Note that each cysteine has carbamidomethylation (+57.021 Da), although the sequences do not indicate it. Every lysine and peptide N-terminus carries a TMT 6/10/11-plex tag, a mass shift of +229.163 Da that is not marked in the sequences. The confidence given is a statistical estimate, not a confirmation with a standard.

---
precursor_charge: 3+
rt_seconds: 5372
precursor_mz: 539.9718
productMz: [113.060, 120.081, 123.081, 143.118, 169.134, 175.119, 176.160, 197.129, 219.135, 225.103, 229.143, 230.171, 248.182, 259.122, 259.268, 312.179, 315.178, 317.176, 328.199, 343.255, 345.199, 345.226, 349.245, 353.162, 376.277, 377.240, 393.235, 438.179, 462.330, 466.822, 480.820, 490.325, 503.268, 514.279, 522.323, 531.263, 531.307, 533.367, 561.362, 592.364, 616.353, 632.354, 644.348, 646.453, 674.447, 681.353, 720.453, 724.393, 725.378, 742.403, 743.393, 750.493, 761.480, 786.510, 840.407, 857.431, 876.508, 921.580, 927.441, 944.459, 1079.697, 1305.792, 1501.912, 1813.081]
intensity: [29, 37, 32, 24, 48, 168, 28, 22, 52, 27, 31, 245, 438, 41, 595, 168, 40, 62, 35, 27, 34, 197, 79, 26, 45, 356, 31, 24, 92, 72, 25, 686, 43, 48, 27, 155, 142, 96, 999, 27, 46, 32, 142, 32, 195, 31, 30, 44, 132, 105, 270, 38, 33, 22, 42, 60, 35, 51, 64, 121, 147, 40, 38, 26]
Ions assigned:
175.12  y1 +R
345.23  y3 +GL
531.31  y4 +W
742.40  y6 +QT(-h2o)
857.43  y7 +D
944.46  y8 +S
377.24  b1 +F
490.33  b2 +L
561.36  b3 +A
674.45  b4 +L
761.48  b5 +S
876.51  b6 +D
328.20  y3-NH3
514.28  y4-NH3
724.39  y6-H2O
725.38  y6-NH3
840.41  y7-NH3
927.44  y8-NH3
349.25  a1
462.33  a2
533.37  a3
646.45  a4
120.08  immonium F
230.17  cleaved tag
Ranked matches:
- FLALSDQT(-h2o)WGLR (60%)
- something unlisted (40%)

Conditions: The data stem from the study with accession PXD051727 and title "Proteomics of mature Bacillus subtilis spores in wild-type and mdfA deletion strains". The sample is from Bacillus subtilis PY79. Experimental condition: strain: PY79; material: mature spores; extract: high pH reversed-phase peptide fraction; fraction: 8. For digestion, trypsin was used. Spectrometer: Orbitrap Fusion.